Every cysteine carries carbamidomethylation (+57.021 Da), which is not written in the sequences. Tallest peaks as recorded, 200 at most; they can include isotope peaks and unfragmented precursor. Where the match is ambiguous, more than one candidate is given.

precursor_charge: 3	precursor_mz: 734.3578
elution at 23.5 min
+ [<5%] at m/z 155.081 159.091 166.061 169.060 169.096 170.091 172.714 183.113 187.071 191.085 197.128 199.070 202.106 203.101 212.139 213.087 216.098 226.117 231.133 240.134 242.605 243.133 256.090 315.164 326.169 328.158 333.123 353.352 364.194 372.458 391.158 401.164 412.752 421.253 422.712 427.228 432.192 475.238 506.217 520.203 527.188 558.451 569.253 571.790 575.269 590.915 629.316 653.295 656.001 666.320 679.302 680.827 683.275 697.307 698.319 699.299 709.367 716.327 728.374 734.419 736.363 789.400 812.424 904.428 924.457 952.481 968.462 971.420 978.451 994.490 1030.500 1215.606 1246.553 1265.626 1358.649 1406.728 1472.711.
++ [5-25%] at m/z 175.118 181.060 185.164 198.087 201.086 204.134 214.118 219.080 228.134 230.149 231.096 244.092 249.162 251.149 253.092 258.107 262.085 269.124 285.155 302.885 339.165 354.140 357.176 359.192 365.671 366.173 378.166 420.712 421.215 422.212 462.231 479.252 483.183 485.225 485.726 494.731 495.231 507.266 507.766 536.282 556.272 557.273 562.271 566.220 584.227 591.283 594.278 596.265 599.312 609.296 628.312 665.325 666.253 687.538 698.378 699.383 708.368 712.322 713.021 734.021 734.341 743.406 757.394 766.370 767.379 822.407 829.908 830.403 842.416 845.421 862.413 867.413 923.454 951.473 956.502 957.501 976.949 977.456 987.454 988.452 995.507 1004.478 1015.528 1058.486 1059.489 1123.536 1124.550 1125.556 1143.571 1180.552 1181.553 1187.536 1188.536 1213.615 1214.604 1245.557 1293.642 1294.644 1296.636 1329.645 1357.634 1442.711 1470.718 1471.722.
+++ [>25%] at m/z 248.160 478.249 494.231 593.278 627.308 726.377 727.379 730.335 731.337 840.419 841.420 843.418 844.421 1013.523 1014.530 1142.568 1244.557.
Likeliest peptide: not identified
Measured neutral mass: 2200.052 Da

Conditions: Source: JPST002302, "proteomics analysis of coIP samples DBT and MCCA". The sample comes from Mus musculus. Digestion of the proteins employed trypsin. Acquired on Q Exactive with HCD.